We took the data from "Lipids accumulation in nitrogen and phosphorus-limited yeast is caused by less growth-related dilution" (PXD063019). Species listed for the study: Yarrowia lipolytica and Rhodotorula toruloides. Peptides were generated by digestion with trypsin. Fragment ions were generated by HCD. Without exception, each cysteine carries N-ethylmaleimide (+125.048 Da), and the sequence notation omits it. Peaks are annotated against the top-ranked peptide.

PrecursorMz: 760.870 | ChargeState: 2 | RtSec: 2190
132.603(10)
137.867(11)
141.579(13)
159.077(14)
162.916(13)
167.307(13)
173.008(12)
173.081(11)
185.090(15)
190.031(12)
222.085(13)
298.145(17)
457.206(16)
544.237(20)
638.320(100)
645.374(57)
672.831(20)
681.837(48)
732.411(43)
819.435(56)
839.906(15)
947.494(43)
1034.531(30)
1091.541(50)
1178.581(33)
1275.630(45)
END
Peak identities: 159.077 = b2; 185.090 = internal-SP; 457.206 = internal-PSGSGA; 638.320 = y13(2+); 645.374 = y5; 672.831 = y14-18(2+); 681.837 = y14(2+); 732.411 = y6; 819.435 = y7; 947.494 = y9; 1034.531 = y10; 1091.541 = y11; 1178.581 = y12; 1275.630 = y13
Best hit: SASPSGSGASSPPYLR
P(correct): 99%
Competing matches: none in contention
Theoretical neutral mass: 1519.7267 Da
Bond coverage: 9 of 15
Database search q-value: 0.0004
Precursor neutral mass: 1519.725 Da